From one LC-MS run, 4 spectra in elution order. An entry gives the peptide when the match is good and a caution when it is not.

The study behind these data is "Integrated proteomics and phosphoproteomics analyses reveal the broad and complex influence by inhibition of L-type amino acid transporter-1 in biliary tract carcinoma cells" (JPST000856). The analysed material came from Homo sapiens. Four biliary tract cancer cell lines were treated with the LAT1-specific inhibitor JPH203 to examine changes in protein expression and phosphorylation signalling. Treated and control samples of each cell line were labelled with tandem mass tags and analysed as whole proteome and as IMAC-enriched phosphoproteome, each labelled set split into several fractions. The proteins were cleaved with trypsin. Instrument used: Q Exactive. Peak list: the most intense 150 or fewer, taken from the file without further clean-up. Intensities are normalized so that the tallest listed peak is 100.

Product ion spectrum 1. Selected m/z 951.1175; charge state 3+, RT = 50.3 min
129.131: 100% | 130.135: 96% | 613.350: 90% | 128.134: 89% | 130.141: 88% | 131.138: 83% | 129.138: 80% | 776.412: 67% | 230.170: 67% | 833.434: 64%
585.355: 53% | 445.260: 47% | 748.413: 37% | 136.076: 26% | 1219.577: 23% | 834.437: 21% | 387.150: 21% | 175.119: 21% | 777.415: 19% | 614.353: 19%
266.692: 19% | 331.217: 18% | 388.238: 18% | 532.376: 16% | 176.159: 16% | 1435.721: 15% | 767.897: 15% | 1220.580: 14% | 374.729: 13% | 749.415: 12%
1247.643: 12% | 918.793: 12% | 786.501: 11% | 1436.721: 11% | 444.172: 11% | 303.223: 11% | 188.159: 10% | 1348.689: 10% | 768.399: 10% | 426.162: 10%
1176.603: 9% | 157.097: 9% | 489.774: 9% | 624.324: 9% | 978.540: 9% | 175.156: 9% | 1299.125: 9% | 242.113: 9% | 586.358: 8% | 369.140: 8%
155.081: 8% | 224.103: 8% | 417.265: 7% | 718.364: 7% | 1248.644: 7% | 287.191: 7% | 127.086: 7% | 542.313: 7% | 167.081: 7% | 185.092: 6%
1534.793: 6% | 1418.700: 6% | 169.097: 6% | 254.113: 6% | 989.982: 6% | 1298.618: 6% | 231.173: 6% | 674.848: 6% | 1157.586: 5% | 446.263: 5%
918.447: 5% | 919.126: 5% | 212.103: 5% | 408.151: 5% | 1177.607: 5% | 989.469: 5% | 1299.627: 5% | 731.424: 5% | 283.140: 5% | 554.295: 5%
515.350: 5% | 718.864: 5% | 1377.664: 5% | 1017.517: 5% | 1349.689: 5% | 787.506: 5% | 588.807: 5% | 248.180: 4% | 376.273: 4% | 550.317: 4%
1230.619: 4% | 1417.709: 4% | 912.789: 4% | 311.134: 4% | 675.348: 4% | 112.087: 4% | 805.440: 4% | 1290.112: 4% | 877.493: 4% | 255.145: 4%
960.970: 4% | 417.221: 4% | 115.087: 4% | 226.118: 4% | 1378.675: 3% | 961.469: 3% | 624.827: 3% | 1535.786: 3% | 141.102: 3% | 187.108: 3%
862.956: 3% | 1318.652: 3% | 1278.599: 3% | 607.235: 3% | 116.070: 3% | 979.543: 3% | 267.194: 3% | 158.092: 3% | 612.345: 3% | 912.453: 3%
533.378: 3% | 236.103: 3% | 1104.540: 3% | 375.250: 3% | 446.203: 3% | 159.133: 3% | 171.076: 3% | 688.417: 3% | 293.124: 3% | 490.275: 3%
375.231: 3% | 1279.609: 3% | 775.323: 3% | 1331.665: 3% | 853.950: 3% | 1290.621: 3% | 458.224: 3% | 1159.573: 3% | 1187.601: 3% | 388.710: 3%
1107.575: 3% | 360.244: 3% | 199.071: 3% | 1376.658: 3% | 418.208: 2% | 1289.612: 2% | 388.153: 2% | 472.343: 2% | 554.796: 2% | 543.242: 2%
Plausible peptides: {"(tmt)-TGGPAYGPSSDVSTAS(ph)ETESEK(tmt)R": 0.99}
Ions assigned: 175.12 y1 +R, 532.38 y2 +K(tmt), 266.69 y2++, 374.73 y4++ +SE, 877.49 y5 +E, 978.54 y6 +T, 489.77 y6++, 1107.58 y7 +E, 554.30 y7++, 331.22 b1 +(tmt)-T, 388.24 b2 +G, 445.26 b3 +G, 542.31 b4 +P, 613.35 b5 +A, 776.41 b6 +Y, 833.43 b7 +G, 1017.52 b9 +PS, 1104.54 b10 +S, 1219.58 b11 +D, 1318.65 b12 +V, 158.09 y1-NH3, 515.35 y2-NH3, 731.42 y4-NH3, 1176.60 y8-H3PO4, 588.81 y8-H3PO4++, 1247.64 y9-H3PO4, 624.32 y9-H3PO4++, 1348.69 y10-H3PO4, 674.85 y10-H3PO4++, 1435.72 y11-H3PO4, 718.36 y11-H3PO4++, 1534.79 y12-H3PO4, 767.90 y12-H3PO4++, 960.97 y16-H3PO4++, 303.22 a1, 360.24 a2, 417.27 a3, 585.36 a5, 748.41 a6, 805.44 a7, 127.09 internal GP-CO, 141.10 internal PA-CO, 155.08 internal GP, 157.10 internal PS-CO, 167.08 internal PS-H2O, 169.10 internal PA, 185.09 internal PS, 187.11 internal VS, 212.10 internal GGP, 224.10 internal GPS-H2O, 226.12 internal GPA, 242.11 internal GPS, 283.14 internal GGPA, 387.15 internal PSSD, 112.09 imm. R-NH3, 136.08 imm. Y, 230.17 whole tag, 128.13 reporter, 129.13 reporter, 129.14 reporter, 130.14 reporter, 130.14 reporter, 131.14 reporter, 231.17 whole tag isotope, 267.19 y2++ isotope, 375.23 y4++ isotope, 388.15 internal PSSD isotope, 446.26 b3 isotope, 490.28 y6++ isotope, 533.38 y2 isotope, 554.80 y7++ isotope, 586.36 a5 isotope, 614.35 b5 isotope, 624.83 y9-H3PO4++ isotope, 675.35 y10-H3PO4++ isotope, 718.86 y11-H3PO4++ isotope, 749.42 a6 isotope, 768.40 y12-H3PO4++ isotope, 777.42 b6 isotope, 834.44 b7 isotope, 961.47 y16-H3PO4++ isotope, 979.54 y6 isotope, 1177.61 y8-H3PO4 isotope, 1220.58 b11 isotope, 1248.64 y9-H3PO4 isotope, 1349.69 y10-H3PO4 isotope, 1436.72 y11-H3PO4 isotope, 1535.79 y12-H3PO4 isotope

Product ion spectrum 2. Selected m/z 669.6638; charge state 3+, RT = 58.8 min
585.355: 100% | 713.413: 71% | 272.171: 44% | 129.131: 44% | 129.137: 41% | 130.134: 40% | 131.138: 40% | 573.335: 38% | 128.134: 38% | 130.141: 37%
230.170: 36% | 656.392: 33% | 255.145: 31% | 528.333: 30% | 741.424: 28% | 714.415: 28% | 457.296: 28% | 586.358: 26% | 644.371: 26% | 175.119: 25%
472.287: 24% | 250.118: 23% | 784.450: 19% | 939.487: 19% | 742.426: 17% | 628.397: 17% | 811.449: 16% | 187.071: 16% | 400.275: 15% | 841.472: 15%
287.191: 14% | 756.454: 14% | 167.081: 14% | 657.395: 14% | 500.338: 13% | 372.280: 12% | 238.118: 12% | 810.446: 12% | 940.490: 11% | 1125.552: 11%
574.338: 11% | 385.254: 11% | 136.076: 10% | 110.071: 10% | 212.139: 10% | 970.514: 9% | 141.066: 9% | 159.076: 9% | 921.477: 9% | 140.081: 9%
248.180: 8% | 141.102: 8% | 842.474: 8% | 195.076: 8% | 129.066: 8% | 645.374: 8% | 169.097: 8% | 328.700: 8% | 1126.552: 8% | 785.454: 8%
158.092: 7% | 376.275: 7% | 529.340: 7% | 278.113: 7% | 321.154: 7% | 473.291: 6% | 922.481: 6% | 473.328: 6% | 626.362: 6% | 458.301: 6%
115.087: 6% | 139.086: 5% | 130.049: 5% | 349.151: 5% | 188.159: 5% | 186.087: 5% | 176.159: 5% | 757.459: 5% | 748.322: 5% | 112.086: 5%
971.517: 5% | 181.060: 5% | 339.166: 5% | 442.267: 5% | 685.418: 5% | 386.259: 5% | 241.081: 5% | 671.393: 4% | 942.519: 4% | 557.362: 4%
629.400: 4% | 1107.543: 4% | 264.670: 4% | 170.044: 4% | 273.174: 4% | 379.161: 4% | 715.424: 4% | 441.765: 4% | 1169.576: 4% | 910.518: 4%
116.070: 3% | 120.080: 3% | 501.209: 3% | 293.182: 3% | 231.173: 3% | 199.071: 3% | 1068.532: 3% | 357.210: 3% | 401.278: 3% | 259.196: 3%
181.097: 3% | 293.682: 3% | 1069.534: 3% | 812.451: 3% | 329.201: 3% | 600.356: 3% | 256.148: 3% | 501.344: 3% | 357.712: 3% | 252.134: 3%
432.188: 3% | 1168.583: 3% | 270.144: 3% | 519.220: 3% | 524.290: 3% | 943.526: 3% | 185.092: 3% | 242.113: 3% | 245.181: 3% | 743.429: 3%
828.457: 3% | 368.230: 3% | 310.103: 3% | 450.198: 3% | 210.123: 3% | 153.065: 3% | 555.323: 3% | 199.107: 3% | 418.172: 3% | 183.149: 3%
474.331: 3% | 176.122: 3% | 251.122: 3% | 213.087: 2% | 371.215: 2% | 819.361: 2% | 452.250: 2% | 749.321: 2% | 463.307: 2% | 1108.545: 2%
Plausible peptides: {"(tmt)-GLGAGAGAGEES(ph)PATSLPR": 0.99}
Ions assigned: 175.12 y1 +R, 272.17 y2 +P, 385.25 y3 +L, 472.29 y4 +S, 573.34 y5 +T, 644.37 y6 +A, 741.42 y7 +P, 371.22 y7++, 287.19 b1 +(tmt)-G, 400.28 b2 +L, 457.30 b3 +G, 528.33 b4 +A, 585.36 b5 +G, 656.39 b6 +A, 713.41 b7 +G, 784.45 b8 +A, 841.47 b9 +G, 970.51 b10 +E, 158.09 y1-NH3, 255.15 y2-NH3, 368.23 y3-NH3, 555.32 y5-H2O, 626.36 y6-H2O, 810.45 y8-H3PO4, 939.49 y9-H3PO4, 1068.53 y10-H3PO4, 1125.55 y11-H3PO4, 1168.58 b12-H3PO4, 259.20 a1, 372.28 a2, 500.34 a4, 557.36 a5, 628.40 a6, 685.42 a7, 756.45 a8, 942.52 a10, 129.07 internal GA, 141.10 internal PA-CO, 159.08 internal GE-CO, 169.10 internal PA, 186.09 internal GAG, 187.07 internal GE, 252.13 internal PAT-H2O, 270.14 internal PAT, 112.09 imm. R-NH3, 230.17 whole tag, 128.13 reporter, 129.13 reporter, 129.14 reporter, 130.13 reporter, 130.14 reporter, 131.14 reporter, 176.12 y1 isotope, 231.17 whole tag isotope, 256.15 y2-NH3 isotope, 273.17 y2 isotope, 386.26 y3 isotope, 401.28 b2 isotope, 458.30 b3 isotope, 473.29 y4 isotope, 501.34 a4 isotope, 529.34 b4 isotope, 574.34 y5 isotope, 586.36 b5 isotope, 629.40 a6 isotope, 645.37 y6 isotope, 657.40 b6 isotope, 714.42 b7 isotope, 715.42 b7 2nd isotope, 742.43 y7 isotope, 743.43 y7 2nd isotope, 757.46 a8 isotope, 785.45 b8 isotope, 842.47 b9 isotope, 940.49 y9-H3PO4 isotope, 943.53 a10 isotope, 971.52 b10 isotope, 1069.53 y10-H3PO4 isotope, 1126.55 y11-H3PO4 isotope, 1169.58 b12-H3PO4 isotope

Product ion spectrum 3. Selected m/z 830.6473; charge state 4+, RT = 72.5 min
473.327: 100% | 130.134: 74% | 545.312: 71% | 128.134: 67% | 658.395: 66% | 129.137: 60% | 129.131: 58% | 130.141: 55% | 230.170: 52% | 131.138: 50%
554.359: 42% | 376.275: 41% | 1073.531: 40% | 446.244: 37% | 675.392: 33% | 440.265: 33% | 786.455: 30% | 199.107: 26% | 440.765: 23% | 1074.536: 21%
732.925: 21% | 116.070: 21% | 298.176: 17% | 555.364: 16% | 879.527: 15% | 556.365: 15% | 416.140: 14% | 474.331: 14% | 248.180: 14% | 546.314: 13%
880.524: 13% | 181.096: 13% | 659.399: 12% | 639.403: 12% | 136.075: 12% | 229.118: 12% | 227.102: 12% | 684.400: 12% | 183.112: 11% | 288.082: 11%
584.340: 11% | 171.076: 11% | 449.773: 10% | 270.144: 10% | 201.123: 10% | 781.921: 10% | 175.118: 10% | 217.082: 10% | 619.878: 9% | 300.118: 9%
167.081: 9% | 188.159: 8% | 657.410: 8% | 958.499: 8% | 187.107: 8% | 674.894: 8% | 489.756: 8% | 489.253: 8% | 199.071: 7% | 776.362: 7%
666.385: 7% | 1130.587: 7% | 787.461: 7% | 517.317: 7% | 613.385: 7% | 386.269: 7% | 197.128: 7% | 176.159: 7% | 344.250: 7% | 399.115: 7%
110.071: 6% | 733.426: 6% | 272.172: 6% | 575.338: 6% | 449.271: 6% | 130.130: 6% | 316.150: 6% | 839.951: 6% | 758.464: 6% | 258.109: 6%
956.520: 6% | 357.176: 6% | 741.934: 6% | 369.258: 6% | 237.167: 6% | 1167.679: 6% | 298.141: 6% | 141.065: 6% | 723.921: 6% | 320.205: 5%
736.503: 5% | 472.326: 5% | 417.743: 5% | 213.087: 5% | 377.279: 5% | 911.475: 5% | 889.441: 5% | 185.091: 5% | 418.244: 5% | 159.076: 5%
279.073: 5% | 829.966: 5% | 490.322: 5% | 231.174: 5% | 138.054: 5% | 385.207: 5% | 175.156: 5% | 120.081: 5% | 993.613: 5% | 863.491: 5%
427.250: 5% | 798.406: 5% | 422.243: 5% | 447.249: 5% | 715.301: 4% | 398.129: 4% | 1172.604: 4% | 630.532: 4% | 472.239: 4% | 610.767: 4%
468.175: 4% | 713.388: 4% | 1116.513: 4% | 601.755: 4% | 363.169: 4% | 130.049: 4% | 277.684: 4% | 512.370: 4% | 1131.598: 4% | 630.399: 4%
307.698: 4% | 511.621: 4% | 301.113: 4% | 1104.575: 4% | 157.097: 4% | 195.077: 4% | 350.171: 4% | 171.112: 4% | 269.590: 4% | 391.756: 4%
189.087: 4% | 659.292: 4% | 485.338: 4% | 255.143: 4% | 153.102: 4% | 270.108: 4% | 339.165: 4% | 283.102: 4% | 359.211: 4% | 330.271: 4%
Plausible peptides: {"(tmt)-TDVIQGDDVADATSEVEVSSTSETT(ph)PK(tmt)": 0.40, "(tmt)-TDVIQGDDVADATSEVEVSSTSET(ph)TPK(tmt)": 0.20, "(tmt)-TDVIQGDDVADATSEVEVS(ph)STSETTPK(tmt)": 0.05, "(tmt)-TDVIQGDDVADATS(ph)EVEVSSTSETTPK(tmt)": 0.05}
These differ only in where the modification sits.
Ions assigned (top candidate): 376.28 y1 +K(tmt), 473.33 y2 +P, 237.17 y2++, 446.24 b2 +(tmt)-TD, 545.31 b3 +V, 658.40 b4 +I, 786.46 b5 +Q, 958.50 b7 +GD, 1073.53 b8 +D, 1172.60 b9 +V, 657.41 y4-H3PO4, 517.32 a3, 630.40 a4, 758.46 a5, 258.11 internal ADA, 288.08 internal GDD, 298.14 internal SEV-H2O, 301.11 internal QGD, 316.15 internal SEV, 357.18 internal VADA, 416.14 internal QGDD, 230.17 whole tag, 128.13 reporter, 129.13 reporter, 129.14 reporter, 130.13 reporter, 130.13 reporter, 130.14 reporter, 131.14 reporter, 231.17 whole tag isotope, 377.28 y1 isotope, 447.25 b2 isotope, 474.33 y2 isotope, 546.31 b3 isotope, 659.40 b4 isotope, 787.46 b5 isotope, 1074.54 b8 isotope

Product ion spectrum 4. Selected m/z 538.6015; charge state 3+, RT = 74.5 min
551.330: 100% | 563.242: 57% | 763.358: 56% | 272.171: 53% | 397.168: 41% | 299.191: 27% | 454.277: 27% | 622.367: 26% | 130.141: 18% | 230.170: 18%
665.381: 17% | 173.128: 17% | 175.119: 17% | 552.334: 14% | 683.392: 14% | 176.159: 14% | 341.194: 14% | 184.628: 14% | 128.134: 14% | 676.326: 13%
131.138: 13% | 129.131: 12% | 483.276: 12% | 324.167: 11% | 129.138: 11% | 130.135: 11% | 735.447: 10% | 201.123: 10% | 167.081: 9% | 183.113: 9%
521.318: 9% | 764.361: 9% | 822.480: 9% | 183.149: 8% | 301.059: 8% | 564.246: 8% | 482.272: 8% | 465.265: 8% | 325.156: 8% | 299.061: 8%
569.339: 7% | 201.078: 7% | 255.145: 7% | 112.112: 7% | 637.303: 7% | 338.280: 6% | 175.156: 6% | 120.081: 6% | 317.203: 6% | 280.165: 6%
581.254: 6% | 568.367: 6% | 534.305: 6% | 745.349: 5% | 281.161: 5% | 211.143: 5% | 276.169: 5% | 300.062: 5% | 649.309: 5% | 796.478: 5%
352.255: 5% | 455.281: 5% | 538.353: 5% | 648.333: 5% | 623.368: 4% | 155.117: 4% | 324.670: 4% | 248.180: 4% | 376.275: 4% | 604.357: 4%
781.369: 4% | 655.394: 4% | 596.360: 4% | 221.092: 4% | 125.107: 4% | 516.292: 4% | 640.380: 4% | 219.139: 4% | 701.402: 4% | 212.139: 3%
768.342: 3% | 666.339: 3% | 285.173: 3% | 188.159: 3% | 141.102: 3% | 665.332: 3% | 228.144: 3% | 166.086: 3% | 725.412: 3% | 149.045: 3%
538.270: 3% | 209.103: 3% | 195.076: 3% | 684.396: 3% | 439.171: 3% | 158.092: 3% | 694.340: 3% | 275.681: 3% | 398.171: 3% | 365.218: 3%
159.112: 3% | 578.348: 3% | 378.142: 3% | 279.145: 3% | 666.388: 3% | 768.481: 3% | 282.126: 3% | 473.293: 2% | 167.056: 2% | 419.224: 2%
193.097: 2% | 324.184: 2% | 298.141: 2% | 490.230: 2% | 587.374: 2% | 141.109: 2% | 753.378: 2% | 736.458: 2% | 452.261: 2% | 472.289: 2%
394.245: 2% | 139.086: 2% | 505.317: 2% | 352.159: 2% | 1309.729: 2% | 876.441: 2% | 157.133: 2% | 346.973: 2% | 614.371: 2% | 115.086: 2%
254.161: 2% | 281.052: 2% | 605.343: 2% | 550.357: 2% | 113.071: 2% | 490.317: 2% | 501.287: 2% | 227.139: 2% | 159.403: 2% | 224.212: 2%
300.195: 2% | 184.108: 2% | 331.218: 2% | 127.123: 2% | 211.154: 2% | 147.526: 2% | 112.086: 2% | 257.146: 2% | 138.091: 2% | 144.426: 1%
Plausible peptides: {"(tmt)-S(ph)PSLSLAPLS(ph)PR": 0.98}
Ions assigned: 175.12 y1 +R, 272.17 y2 +P, 439.17 y3 +S(ph), 649.31 y5 +PL, 325.16 y5++, 397.17 b1 +(tmt)-S(ph), 581.25 b3 +PS, 694.34 b4 +L, 781.37 b5 +S, 158.09 y1-NH3, 254.16 y2-H2O, 255.15 y2-NH3, 341.19 y3-H3PO4, 454.28 y4-H3PO4, 551.33 y5-H3PO4, 276.17 y5-H3PO4++, 622.37 y6-H3PO4, 352.16 y6-NH3++, 735.45 y7-H3PO4, 822.48 y8-H3PO4, 483.28 b3-H3PO4, 563.24 b3-H2O, 596.36 b4-H3PO4, 676.33 b4-H2O, 683.39 b5-H3PO4, 763.36 b5-H2O, 796.48 b6-H3PO4, 876.44 b6-H2O, 666.34 a4, 753.38 a5, 173.13 internal SL-CO, 183.11 internal SL-H2O, 183.15 internal PL-CO, 201.12 internal SL, 211.14 internal PL, 378.14 internal PLS(ph), 112.09 imm. R-NH3, 230.17 whole tag, 127.12 reporter, 128.13 reporter, 129.13 reporter, 129.14 reporter, 130.14 reporter, 130.14 reporter, 131.14 reporter, 398.17 b1 isotope, 455.28 y4-H3PO4 isotope, 552.33 y5-H3PO4 isotope, 564.25 b3-H2O isotope, 623.37 y6-H3PO4 isotope, 684.40 b5-H3PO4 isotope, 764.36 b5-H2O isotope